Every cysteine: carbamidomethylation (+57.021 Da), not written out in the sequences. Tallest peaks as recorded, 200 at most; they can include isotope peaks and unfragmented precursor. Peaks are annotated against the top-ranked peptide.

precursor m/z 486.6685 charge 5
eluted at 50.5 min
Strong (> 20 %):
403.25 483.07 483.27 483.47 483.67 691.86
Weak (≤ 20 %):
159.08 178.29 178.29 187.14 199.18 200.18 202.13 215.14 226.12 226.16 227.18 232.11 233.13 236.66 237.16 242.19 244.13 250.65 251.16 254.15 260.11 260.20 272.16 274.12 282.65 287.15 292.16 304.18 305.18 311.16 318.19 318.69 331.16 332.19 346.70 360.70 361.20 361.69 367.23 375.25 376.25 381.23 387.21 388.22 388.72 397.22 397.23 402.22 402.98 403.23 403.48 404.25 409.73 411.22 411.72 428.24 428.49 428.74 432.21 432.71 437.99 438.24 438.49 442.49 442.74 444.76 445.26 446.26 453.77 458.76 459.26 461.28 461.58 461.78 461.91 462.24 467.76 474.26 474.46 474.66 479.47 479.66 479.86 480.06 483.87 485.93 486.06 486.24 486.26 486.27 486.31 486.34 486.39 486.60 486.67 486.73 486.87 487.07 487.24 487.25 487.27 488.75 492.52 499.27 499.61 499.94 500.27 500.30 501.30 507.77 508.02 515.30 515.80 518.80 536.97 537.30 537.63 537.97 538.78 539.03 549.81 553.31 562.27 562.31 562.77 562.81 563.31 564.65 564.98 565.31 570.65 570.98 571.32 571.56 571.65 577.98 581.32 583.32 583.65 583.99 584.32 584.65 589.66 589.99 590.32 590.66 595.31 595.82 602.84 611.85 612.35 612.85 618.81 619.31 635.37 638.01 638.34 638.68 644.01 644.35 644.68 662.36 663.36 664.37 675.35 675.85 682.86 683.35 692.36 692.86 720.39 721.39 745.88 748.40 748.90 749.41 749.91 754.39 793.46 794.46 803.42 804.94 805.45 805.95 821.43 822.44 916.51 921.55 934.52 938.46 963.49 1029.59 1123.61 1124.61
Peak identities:
ion	m/z
y2	260.20
y4	446.26
y5	583.32
y5^2+	292.16
y7	793.46
y7^2+	397.23
y8	921.55
y8^2+	461.28
y9^2+	518.80
y10	1123.61
y10^2+	562.31
y11^2+	611.85
y12^2+	691.86
y12^3+	461.58
y13^2+	748.40
y13^3+	499.27
y14^2+	804.94
y14^3+	536.97
y15^3+	570.65
y16^3+	589.66
y17^3+	644.01
b2	304.18
b3	403.25
b3^2+	202.13
b4	500.30
b4^2+	250.65
b5	663.36
b5^2+	332.19
b6	720.39
b6^2+	360.70
b7	821.43
b7^2+	411.22
b8	934.52
b8^2+	467.76
y2-18	242.19
y10-18^2+	553.31
y11-18^2+	602.84
y12-18^2+	682.86
b2-17	287.15
b7-18	803.42
b7-18^2+	402.22
b8-18	916.51
b8-18^2+	458.76
b9-18	1029.59
b9-18^2+	515.30
b10-18^2+	595.31
b13-18^2+	745.88
a3	375.25
a5	635.37
precursor-18^5+	483.07
precursor-17^5+	483.27
precursor^5+	486.67
int(GT)	159.08
int(TL-28)	187.14
int(LL-28)	199.18
int(TL)	215.14
int(KP)	226.16
int(LL)	227.18
int(CV-28)	232.11
int(DK)	244.13
int(GTL-18)	254.15
int(CV)	260.11
int(GTL)	272.16
int(LC)	274.12
int(SDK)	331.16
int(LLC)	387.21
b4^2+ isotope	251.16
b2 isotope	305.18
b6^2+ isotope	361.20
a3 isotope	376.25
b3 isotope	404.25
b7^2+ isotope	411.72
b8-18^2+ isotope	459.26
y8^2+ isotope	461.78
y12^3+ isotope	461.91
y12^3+ 2nd isotope	462.24
precursor-17^5+ isotope	483.47
precursor-17^5+ 2nd isotope	483.67
precursor-17^5+ 3rd isotope	483.87
precursor^5+ isotope	486.87
precursor^5+ 2nd isotope	487.07
precursor^5+ 3rd isotope	487.27
y13^3+ isotope	499.61
y13^3+ 2nd isotope	499.94
y13^3+ 3rd isotope	500.27
b4 isotope	501.30
b9-18^2+ isotope	515.80
y14^3+ isotope	537.30
y14^3+ 2nd isotope	537.63
y14^3+ 3rd isotope	537.97
y10^2+ isotope	562.81
y10^2+ 2nd isotope	563.31
y15^3+ isotope	570.98
y15^3+ 2nd isotope	571.32
y15^3+ 3rd isotope	571.65
y16^3+ isotope	589.99
y16^3+ 2nd isotope	590.32
y16^3+ 3rd isotope	590.66
b10-18^2+ isotope	595.82
y11^2+ isotope	612.35
y11^2+ 2nd isotope	612.85
y17^3+ isotope	644.35
y17^3+ 2nd isotope	644.68
b5 isotope	664.37
y12^2+ isotope	692.36
y12^2+ 2nd isotope	692.86
b6 isotope	721.39
y13^2+ isotope	748.90
y13^2+ 2nd isotope	749.41
y13^2+ 3rd isotope	749.91
y7 isotope	794.46
y14^2+ isotope	805.45
y14^2+ 2nd isotope	805.95
b7 isotope	822.44
y10 isotope	1124.61
Potential peptides:
- FRVPYGTLLCVSDKPLHGEIK | 0.99
Molecular formula: C111H177N29O30S
Calculated monoisotopic mass: 2428.2937 Da
Matched intensity: 80%
Cleavages seen: 16 of 20
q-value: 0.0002
Protein match: AMP nucleosidase (amn, P0AE13)
Location: 416-436
Protein's organism: Escherichia coli
Measured neutral mass: 2428.306 Da
Stretches of unproven order: F1-R2, P15-L16, G18-E19, I20-K21

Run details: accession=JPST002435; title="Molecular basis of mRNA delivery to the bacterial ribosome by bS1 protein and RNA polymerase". The sample was obtained from Escherichia coli. Recorded for this sample: fraction: peptide SEC fraction 8. Digested with trypsin. Tandem mass spectra were obtained on Orbitrap Fusion Lumos by means of HCD fragmentation.